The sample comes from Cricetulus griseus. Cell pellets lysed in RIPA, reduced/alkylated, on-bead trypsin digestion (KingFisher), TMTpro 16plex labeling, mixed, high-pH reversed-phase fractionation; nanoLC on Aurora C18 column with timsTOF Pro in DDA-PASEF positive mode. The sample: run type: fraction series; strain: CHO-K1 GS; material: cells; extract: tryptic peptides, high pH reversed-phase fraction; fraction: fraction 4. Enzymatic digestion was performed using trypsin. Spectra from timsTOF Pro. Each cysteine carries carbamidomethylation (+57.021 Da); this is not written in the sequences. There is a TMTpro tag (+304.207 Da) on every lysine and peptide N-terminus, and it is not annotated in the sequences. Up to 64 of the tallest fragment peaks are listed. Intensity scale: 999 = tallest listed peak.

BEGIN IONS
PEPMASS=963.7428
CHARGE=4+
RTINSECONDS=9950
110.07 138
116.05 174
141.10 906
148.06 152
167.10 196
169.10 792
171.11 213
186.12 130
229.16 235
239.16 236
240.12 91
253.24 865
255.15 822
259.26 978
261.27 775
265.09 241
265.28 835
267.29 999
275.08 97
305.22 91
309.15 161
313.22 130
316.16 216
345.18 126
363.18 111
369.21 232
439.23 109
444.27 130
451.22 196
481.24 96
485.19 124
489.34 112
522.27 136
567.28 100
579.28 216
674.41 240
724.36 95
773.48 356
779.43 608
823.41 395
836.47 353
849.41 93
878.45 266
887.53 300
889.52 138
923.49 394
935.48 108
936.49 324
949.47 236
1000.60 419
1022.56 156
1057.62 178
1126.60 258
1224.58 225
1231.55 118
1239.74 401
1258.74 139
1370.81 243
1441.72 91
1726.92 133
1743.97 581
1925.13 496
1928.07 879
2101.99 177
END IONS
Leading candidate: NCPFLQCVDFSTTQVSDSGVVALVSGPCAK
Posterior probability: 0.90
Also possible: n/a
Monoisotopic mass: 3850.9189 Da
Mass error: +6.0 ppm
Intensity explained: 11%
Cleavages seen: 8 of 29
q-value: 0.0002
Residues the ladder does not order: N1-C2, P3-F4, Q6-C7, V8-V15, S16-L23, G26-K30
Marked peaks: 579.28 is b_2; 823.41 is b_4; 836.47 is y_5; 923.49 is y_6; 936.49 is b_5; 1022.56 is y_7; 1224.58 is b_7; 2101.99 is b_15